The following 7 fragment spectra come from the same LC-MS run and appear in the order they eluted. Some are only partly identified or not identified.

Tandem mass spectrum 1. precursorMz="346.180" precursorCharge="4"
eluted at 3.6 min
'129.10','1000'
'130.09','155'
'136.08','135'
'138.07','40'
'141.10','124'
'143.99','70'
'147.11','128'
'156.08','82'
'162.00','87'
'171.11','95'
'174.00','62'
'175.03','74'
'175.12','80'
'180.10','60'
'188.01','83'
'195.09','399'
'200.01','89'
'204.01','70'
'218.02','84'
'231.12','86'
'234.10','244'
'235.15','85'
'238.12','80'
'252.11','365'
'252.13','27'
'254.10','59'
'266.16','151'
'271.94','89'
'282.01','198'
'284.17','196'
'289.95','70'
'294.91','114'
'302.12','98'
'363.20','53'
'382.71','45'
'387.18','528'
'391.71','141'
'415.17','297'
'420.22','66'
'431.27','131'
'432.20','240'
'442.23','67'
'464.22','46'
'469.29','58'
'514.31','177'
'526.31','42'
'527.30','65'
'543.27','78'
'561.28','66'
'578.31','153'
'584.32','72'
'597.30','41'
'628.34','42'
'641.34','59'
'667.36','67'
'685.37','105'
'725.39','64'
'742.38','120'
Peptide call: HGGYKPTDK(+114.04)HK, strong, 95%
Matched intensity: 53%
Backbone bonds with an ion: 9 of 10
Order not shown by the fragments: H1-G2
Peak annotations:
'129.10','1000' y1-H2O
'130.09','155' y1-NH3
'136.08','135' imm(Y)
'138.07','40' ?
'141.10','124' ?
'143.99','70' ?
'147.11','128' y1
'156.08','82' ?
'162.00','87' ?
'171.11','95' ?
'174.00','62' ?
'175.03','74' ?
'175.12','80' ?
'180.10','60' ?
'188.01','83' ?
'195.09','399' b2
'200.01','89' ?
'204.01','70' ?
'218.02','84' ?
'231.12','86' ?
'234.10','244' b3-H2O
'235.15','85' ?
'238.12','80' ?
'252.11','365' b3
'252.13','27' ?
'254.10','59' ?
'266.16','151' y2-H2O
'271.94','89' ?
'282.01','198' ?
'284.17','196' y2
'289.95','70' ?
'294.91','114' ?
'302.12','98' ?
'363.20','53' ?
'382.71','45' ?
'387.18','528' a4
'391.71','141' ?
'415.17','297' b4
'420.22','66' y6(2+)
'431.27','131' ?
'432.20','240' ?
'442.23','67' internal KPTD
'464.22','46' ?
'469.29','58' ?
'514.31','177' ?
'526.31','42' y3
'527.30','65' ?
'543.27','78' b5
'561.28','66' ?
'578.31','153' ?
'584.32','72' ?
'597.30','41' ?
'628.34','42' ?
'641.34','59' y4
'667.36','67' ?
'685.37','105' ?
'725.39','64' ?
'742.38','120' y5

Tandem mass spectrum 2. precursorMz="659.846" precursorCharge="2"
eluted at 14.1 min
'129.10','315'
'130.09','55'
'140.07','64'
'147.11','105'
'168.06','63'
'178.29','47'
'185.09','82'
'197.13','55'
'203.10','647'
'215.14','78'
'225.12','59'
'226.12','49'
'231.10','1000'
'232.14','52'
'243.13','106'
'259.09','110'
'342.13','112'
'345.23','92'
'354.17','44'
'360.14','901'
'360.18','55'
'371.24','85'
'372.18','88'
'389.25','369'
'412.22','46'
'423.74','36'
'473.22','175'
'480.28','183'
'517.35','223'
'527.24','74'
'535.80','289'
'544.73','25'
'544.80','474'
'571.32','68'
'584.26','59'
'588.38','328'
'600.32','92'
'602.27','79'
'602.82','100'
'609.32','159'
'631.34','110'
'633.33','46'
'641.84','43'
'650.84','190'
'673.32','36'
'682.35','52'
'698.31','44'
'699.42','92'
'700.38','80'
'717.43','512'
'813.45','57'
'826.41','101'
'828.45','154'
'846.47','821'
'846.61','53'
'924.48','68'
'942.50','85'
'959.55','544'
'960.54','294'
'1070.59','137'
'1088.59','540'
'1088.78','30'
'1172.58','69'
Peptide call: TEELEEAKK(+114.04)K, very strong, 99%
Matched intensity: 83%
Backbone bonds with an ion: 9 of 9
Order not shown by the fragments: none
Peak annotations:
'129.10','315' y1-H2O
'130.09','55' y1-NH3
'140.07','64' ?
'147.11','105' y1
'168.06','63' ?
'178.29','47' ?
'185.09','82' ?
'197.13','55' ?
'203.10','647' a2
'215.14','78' internal EL-CO
'225.12','59' internal EL-H2O
'226.12','49' ?
'231.10','1000' b2
'232.14','52' ?
'243.13','106' internal EL
'259.09','110' internal EE
'342.13','112' b3-H2O
'345.23','92' ?
'354.17','44' internal EEL-H2O
'360.14','901' b3
'360.18','55' ?
'371.24','85' y2-H2O
'372.18','88' internal EEL
'389.25','369' y2
'412.22','46' ?
'423.74','36' y6(2+)
'473.22','175' b4
'480.28','183' y7(2+)
'517.35','223' y3
'527.24','74' ?
'535.80','289' y8-H2O(2+)
'544.73','25' ?
'544.80','474' y8(2+)
'571.32','68' internal EAKK(+114.04)
'584.26','59' b5-H2O
'588.38','328' y4
'600.32','92' y9-H2O(2+)
'602.27','79' b5
'602.82','100' ?
'609.32','159' y9(2+)
'631.34','110' ?
'633.33','46' ?
'641.84','43' ?
'650.84','190' precursor-H2O(2+)
'673.32','36' ?
'682.35','52' ?
'698.31','44' ?
'699.42','92' y5-H2O
'700.38','80' ?
'717.43','512' y5
'813.45','57' ?
'826.41','101' ?
'828.45','154' y6-H2O
'846.47','821' y6
'846.61','53' ?
'924.48','68' ?
'942.50','85' ?
'959.55','544' y7
'960.54','294' ?
'1070.59','137' y8-H2O
'1088.59','540' y8
'1088.78','30' ?
'1172.58','69' b9

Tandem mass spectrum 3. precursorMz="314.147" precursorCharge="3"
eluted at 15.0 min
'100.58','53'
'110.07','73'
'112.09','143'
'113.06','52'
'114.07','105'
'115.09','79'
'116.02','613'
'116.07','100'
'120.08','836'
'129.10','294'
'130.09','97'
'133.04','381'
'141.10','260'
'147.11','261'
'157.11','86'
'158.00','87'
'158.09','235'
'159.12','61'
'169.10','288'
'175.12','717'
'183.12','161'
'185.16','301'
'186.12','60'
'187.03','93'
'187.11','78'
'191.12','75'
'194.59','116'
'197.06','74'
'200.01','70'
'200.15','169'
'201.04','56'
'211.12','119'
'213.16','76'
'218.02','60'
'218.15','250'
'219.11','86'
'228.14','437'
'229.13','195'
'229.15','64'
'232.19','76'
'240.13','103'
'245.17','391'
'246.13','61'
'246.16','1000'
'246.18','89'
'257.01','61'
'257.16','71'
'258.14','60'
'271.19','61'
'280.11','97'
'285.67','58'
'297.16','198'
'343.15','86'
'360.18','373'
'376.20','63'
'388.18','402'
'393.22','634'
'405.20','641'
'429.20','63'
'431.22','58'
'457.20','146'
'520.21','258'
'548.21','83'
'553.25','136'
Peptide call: RAC(+57.02)C(+57.02)FAR, very strong, 99%
Matched intensity: 52%
Backbone bonds with an ion: 5 of 6
Order not shown by the fragments: R1-A2
Peak annotations:
'100.58','53' ?
'110.07','73' ?
'112.09','143' imm(R-NH3)
'113.06','52' ?
'114.07','105' ?
'115.09','79' ?
'116.02','613' ?
'116.07','100' ?
'120.08','836' imm(F)
'129.10','294' ?
'130.09','97' ?
'133.04','381' imm(C(cam))
'141.10','260' ?
'147.11','261' ?
'157.11','86' y1-H2O
'158.00','87' ?
'158.09','235' y1-NH3
'159.12','61' ?
'169.10','288' ?
'175.12','717' y1
'183.12','161' ?
'185.16','301' ?
'186.12','60' ?
'187.03','93' ?
'187.11','78' ?
'191.12','75' internal FA-CO
'194.59','116' b3(2+)
'197.06','74' ?
'200.01','70' ?
'200.15','169' a2
'201.04','56' ?
'211.12','119' b2-NH3
'213.16','76' ?
'218.02','60' ?
'218.15','250' ?
'219.11','86' internal FA
'228.14','437' b2
'229.13','195' y2-NH3
'229.15','64' ?
'232.19','76' ?
'240.13','103' ?
'245.17','391' ?
'246.13','61' ?
'246.16','1000' y2
'246.18','89' ?
'257.01','61' ?
'257.16','71' ?
'258.14','60' ?
'271.19','61' ?
'280.11','97' ?
'285.67','58' ?
'297.16','198' ?
'343.15','86' ?
'360.18','373' a3
'376.20','63' y3-NH3
'388.18','402' b3
'393.22','634' y3
'405.20','641' ?
'429.20','63' ?
'431.22','58' ?
'457.20','146' ?
'520.21','258' a4
'548.21','83' b4
'553.25','136' y4

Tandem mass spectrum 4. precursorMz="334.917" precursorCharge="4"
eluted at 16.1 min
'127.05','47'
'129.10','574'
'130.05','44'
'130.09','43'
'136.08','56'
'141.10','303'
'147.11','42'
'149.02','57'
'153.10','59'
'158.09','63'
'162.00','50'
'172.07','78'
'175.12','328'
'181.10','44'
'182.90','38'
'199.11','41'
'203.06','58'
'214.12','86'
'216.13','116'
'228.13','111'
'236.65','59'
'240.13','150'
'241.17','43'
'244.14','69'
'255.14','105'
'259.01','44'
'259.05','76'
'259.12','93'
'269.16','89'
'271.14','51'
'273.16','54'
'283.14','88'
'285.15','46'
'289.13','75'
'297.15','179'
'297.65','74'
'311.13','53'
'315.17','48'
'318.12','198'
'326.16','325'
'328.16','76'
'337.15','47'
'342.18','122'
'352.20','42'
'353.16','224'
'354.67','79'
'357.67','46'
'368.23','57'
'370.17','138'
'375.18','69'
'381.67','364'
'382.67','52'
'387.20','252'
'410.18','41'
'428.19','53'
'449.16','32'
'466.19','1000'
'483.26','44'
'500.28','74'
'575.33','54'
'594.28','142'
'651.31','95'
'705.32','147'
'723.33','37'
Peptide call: SKGNLEK(+114.04)MC(+57.02)R, very strong, 98%
Matched intensity: 36%
Backbone bonds with an ion: 7 of 9
Order not shown by the fragments: S1-K2, M8-C9
Peak annotations:
'127.05','47' ?
'129.10','574' ?
'130.05','44' ?
'130.09','43' ?
'136.08','56' ?
'141.10','303' ?
'147.11','42' ?
'149.02','57' ?
'153.10','59' ?
'158.09','63' y1-NH3
'162.00','50' ?
'172.07','78' ?
'175.12','328' y1
'181.10','44' ?
'182.90','38' ?
'199.11','41' b2-NH3
'203.06','58' ?
'214.12','86' ?
'216.13','116' b2
'228.13','111' ?
'236.65','59' ?
'240.13','150' ?
'241.17','43' ?
'244.14','69' ?
'255.14','105' b3-H2O
'259.01','44' ?
'259.05','76' ?
'259.12','93' ?
'269.16','89' ?
'271.14','51' ?
'273.16','54' b3
'283.14','88' ?
'285.15','46' internal GNL
'289.13','75' ?
'297.15','179' ?
'297.65','74' ?
'311.13','53' ?
'315.17','48' b6(2+)
'318.12','198' y2-NH3
'326.16','325' ?
'328.16','76' ?
'337.15','47' ?
'342.18','122' ?
'352.20','42' ?
'353.16','224' ?
'354.67','79' y4(2+)
'357.67','46' ?
'368.23','57' ?
'370.17','138' b4-NH3
'375.18','69' ?
'381.67','364' ?
'382.67','52' ?
'387.20','252' b4
'410.18','41' y5-H2O(2+)
'428.19','53' ?
'449.16','32' y3-NH3
'466.19','1000' y3
'483.26','44' b5-NH3
'500.28','74' b5
'575.33','54' ?
'594.28','142' ?
'651.31','95' ?
'705.32','147' ?
'723.33','37' ?

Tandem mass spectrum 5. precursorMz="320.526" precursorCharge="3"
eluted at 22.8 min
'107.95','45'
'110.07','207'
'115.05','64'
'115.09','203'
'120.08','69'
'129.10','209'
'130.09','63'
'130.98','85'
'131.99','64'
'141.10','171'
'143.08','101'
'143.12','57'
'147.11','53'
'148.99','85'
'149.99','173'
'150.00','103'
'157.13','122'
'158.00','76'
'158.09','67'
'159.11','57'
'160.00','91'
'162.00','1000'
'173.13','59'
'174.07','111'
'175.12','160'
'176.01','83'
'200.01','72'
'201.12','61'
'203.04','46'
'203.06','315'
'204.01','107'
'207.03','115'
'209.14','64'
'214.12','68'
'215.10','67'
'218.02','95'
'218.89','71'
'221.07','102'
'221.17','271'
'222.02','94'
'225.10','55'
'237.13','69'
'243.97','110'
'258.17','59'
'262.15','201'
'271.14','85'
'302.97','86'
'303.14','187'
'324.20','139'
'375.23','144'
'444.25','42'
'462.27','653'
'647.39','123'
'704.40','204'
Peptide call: AAIK(+114.04)SLSR, very strong, 99%
Matched intensity: 24%
Backbone bonds with an ion: 6 of 7
Order not shown by the fragments: none
Peak annotations:
'107.95','45' ?
'110.07','207' ?
'115.05','64' ?
'115.09','203' a2
'120.08','69' ?
'129.10','209' ?
'130.09','63' ?
'130.98','85' ?
'131.99','64' ?
'141.10','171' ?
'143.08','101' b2
'143.12','57' ?
'147.11','53' ?
'148.99','85' ?
'149.99','173' ?
'150.00','103' ?
'157.13','122' ?
'158.00','76' ?
'158.09','67' y1-NH3
'159.11','57' ?
'160.00','91' ?
'162.00','1000' ?
'173.13','59' ?
'174.07','111' ?
'175.12','160' y1
'176.01','83' ?
'200.01','72' ?
'201.12','61' ?
'203.04','46' ?
'203.06','315' ?
'204.01','107' ?
'207.03','115' ?
'209.14','64' ?
'214.12','68' ?
'215.10','67' ?
'218.02','95' ?
'218.89','71' ?
'221.07','102' ?
'221.17','271' ?
'222.02','94' ?
'225.10','55' ?
'237.13','69' ?
'243.97','110' ?
'258.17','59' ?
'262.15','201' y2
'271.14','85' ?
'302.97','86' ?
'303.14','187' ?
'324.20','139' ?
'375.23','144' y3
'444.25','42' y4-H2O
'462.27','653' y4
'647.39','123' ?
'704.40','204' y5

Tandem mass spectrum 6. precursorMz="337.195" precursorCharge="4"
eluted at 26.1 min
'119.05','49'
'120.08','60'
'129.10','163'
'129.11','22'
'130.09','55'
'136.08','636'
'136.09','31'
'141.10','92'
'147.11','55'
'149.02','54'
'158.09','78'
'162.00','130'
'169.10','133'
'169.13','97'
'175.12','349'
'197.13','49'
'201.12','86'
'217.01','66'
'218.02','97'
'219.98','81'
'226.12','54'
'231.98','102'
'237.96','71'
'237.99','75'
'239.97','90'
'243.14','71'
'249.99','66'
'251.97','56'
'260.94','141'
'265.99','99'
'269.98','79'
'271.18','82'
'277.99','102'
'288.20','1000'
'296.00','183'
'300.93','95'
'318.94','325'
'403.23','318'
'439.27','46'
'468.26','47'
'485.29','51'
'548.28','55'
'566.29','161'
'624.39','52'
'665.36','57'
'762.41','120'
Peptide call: VNK(+114.04)KPVYDLR, weak, 50%; alternatively VNKK(+114.04)PVYDLR, weak, 50%
The site of the modification is ambiguous.
Peak annotations, assuming the first:
'119.05','49' ?
'120.08','60' ?
'129.10','163' ?
'129.11','22' ?
'130.09','55' ?
'136.08','636' imm(Y)
'136.09','31' ?
'141.10','92' ?
'147.11','55' ?
'149.02','54' ?
'158.09','78' y1-NH3
'162.00','130' ?
'169.10','133' ?
'169.13','97' internal PV-CO
'175.12','349' y1
'197.13','49' internal PV
'201.12','86' ?
'217.01','66' ?
'218.02','97' ?
'219.98','81' ?
'226.12','54' ?
'231.98','102' ?
'237.96','71' ?
'237.99','75' ?
'239.97','90' ?
'243.14','71' ?
'249.99','66' ?
'251.97','56' ?
'260.94','141' ?
'265.99','99' ?
'269.98','79' ?
'271.18','82' y2-NH3
'277.99','102' ?
'288.20','1000' y2
'296.00','183' ?
'300.93','95' ?
'318.94','325' ?
'403.23','318' y3
'439.27','46' ?
'468.26','47' ?
'485.29','51' internal NK(+114.04)K
'548.28','55' y4-H2O
'566.29','161' y4
'624.39','52' ?
'665.36','57' y5
'762.41','120' y6

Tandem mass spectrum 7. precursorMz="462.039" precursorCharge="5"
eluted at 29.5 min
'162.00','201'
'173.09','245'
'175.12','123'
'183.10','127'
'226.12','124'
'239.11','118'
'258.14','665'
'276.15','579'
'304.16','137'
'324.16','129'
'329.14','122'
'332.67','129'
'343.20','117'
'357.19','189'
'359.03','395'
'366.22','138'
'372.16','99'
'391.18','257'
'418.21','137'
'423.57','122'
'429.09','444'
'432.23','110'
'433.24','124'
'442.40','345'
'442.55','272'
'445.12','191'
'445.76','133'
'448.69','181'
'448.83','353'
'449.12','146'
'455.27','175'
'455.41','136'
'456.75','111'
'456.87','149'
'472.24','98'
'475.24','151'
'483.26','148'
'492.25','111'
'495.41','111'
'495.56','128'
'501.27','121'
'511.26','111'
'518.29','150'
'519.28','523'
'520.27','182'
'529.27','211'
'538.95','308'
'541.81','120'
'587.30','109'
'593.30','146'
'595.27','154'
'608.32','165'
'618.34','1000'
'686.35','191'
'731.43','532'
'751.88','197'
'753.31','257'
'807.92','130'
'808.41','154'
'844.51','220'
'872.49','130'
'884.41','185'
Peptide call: ATNK(+114.04)YGTDHTSATLIVKDEK, strong, 90%
Matched intensity: 41%
Backbone bonds with an ion: 9 of 19
Order not shown by the fragments: A1-T2, N3-K4, G6-T13, E19-K20
Peak annotations:
'162.00','201' ?
'173.09','245' b2
'175.12','123' ?
'183.10','127' ?
'226.12','124' ?
'239.11','118' ?
'258.14','665' y2-H2O
'276.15','579' y2
'304.16','137' ?
'324.16','129' ?
'329.14','122' ?
'332.67','129' ?
'343.20','117' internal VKD
'357.19','189' ?
'359.03','395' ?
'366.22','138' y6(2+)
'372.16','99' ?
'391.18','257' y3
'418.21','137' ?
'423.57','122' ?
'429.09','444' ?
'432.23','110' ?
'433.24','124' ?
'442.40','345' ?
'442.55','272' ?
'445.12','191' ?
'445.76','133' ?
'448.69','181' ?
'448.83','353' ?
'449.12','146' ?
'455.27','175' ?
'455.41','136' ?
'456.75','111' ?
'456.87','149' ?
'472.24','98' internal VKDE
'475.24','151' ?
'483.26','148' ?
'492.25','111' ?
'495.41','111' ?
'495.56','128' ?
'501.27','121' y4-H2O
'511.26','111' b4-H2O
'518.29','150' ?
'519.28','523' y4
'520.27','182' ?
'529.27','211' b4
'538.95','308' y15(3+)
'541.81','120' ?
'587.30','109' ?
'593.30','146' y16(3+)
'595.27','154' ?
'608.32','165' ?
'618.34','1000' y5
'686.35','191' ?
'731.43','532' y6
'751.88','197' ?
'753.31','257' ?
'807.92','130' y15(2+)
'808.41','154' ?
'844.51','220' y7
'872.49','130' ?
'884.41','185' ?

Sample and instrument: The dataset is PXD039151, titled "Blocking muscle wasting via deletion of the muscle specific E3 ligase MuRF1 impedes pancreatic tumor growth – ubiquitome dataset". Species of origin: Mus musculus. Sample details: material: tibialis anterior muscle (pooled); extract: diGly (K-ε-GG) ubiquitin remnant peptide enrichment. The digestion used trypsin. Setup: Orbitrap Fusion Lumos, HCD.